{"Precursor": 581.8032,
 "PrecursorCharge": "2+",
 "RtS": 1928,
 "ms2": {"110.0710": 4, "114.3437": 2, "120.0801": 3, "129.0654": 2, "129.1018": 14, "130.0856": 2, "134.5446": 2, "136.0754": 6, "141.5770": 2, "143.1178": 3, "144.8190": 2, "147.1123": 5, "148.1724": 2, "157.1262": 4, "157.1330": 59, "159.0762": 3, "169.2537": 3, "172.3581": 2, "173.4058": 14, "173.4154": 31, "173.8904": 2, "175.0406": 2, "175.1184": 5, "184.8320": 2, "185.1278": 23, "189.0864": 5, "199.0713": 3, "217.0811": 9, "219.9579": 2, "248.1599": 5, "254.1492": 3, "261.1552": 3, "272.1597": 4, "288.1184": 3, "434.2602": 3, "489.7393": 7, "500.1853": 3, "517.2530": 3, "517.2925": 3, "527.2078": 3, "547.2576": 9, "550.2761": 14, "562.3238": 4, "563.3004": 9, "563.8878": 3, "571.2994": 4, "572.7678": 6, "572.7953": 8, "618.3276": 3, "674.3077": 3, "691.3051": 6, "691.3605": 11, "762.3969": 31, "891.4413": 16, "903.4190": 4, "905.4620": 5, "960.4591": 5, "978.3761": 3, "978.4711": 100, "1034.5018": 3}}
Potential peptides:
1) AISEAQESVTK [0.99]
Modified residues: none | Calculated mass: 1161.5877 Da | Precursor mass error: +3.5 ppm | Backbone bonds with an ion: 8 of 10 | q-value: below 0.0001 | Protein match: Zinc finger CCCH domain-containing protein 14 (ZC3H14, Q6PJT7) | Position in protein: 358-368 | Species: Homo sapiens | Order not fixed by the main ion series: A1-I2, S8-V9
Fragment annotation: 147.1123 [y1] | 248.1599 [y2] | 434.2602 [y4] | 563.3004 [y5] | 691.3605 [y6] | 762.3969 [y7] | 891.4413 [y8] | 978.4711 [y9] | 489.7393 [y9^2] | 185.1278 [b2] | 272.1597 [b3] | 129.1018 [y1-H2O] | 130.0856 [y1-NH3] | 960.4591 [y9-H2O] | 254.1492 [b3-H2O] | 157.1330 [a2] | 572.7953 [precursor-H2O^2] | 189.0864 [int SE-CO] | 199.0713 [int SE-H2O] | 217.0811 [int SE] | 288.1184 [int SEA]

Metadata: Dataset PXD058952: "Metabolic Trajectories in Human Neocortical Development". organism=Homo sapiens. The proteins had been digested by trypsin. For these measurements the instrument was Orbitrap Fusion and fragmentation was done by HCD.